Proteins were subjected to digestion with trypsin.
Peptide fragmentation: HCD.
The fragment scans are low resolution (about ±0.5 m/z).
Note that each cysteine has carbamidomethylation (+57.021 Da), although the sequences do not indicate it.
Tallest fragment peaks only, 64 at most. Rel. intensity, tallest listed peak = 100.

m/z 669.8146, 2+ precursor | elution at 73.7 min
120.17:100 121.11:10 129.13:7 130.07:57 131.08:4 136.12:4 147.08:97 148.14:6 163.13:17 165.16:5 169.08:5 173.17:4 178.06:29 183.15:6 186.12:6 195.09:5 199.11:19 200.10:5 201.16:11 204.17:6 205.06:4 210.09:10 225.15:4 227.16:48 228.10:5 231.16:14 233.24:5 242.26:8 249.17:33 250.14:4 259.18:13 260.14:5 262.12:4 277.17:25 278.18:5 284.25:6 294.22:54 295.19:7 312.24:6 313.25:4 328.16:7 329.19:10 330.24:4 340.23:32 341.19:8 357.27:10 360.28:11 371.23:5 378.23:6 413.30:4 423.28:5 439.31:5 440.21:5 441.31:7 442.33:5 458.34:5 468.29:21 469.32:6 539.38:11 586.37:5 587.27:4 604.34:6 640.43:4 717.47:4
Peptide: EFTPELQAEFQ (prob. 0.98)
Elemental formula: C61H87N13O21; Calculated monoisotopic mass: 1337.6139 Da; Precursor mass error: +0.5 ppm; Bond coverage: 5 of 10; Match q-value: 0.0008; Precursor neutral mass: 1337.615 Da; Order not fixed by the main ion series: E1-F2, P4-A8
Ions assigned:
| m/z | ion |
|---|---|
| 120.17 | immonium F |
| 147.08 | y1+ |
| 130.07 | y1-NH3+ |
| 294.22 | y2+ |
| 249.17 | a2+ |
| 277.17 | b2+ |
| 259.18 | b2-H2O+ |
| 360.28 | b3-H2O+ |
| 129.13 | y1-H2O+ |
| 378.23 | b3+ |
| 586.37 | b5-H2O+ |
| 423.28 | y3+ |